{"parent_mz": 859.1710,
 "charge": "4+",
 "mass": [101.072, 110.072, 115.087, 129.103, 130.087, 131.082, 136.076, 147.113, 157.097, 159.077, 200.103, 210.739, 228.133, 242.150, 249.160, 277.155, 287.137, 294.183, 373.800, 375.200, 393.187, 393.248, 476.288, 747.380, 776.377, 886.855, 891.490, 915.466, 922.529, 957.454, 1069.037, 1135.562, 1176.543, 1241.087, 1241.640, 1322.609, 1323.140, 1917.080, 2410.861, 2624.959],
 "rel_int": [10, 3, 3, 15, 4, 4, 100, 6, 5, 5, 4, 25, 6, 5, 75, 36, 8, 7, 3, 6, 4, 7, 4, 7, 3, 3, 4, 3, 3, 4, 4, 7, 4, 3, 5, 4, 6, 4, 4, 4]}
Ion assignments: 136.076: immonium Y; 249.160: a2; 277.155: b2; 129.103: y1-H2O; 101.072: immonium Q; 287.137: int SAQ; 294.183: y2; 393.248: y3; 147.113: y1; 228.133: int AGV; 242.150: int LAG; 159.077: int SA; 157.097: int GV; 131.082: int SA-CO; 1322.609: y22²⁺; 130.087: y1-NH3; 891.490: y8; 200.103: int AQ; 1241.087: y21²⁺; 110.072: immonium H
First choice: YLAGVSAQYESEVVYHNM[Oxidation]KEDLEAQGIVFK (toss-up, 60%) or something unlisted (toss-up, 40%)

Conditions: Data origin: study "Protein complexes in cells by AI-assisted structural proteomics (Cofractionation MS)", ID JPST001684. The sample was sourced from Bacillus subtilis subsp. subtilis str. 168. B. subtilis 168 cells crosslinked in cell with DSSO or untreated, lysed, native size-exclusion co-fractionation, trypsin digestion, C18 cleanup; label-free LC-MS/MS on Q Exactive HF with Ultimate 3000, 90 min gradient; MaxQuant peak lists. Sample conditions: strain: 168. Protease used: trypsin.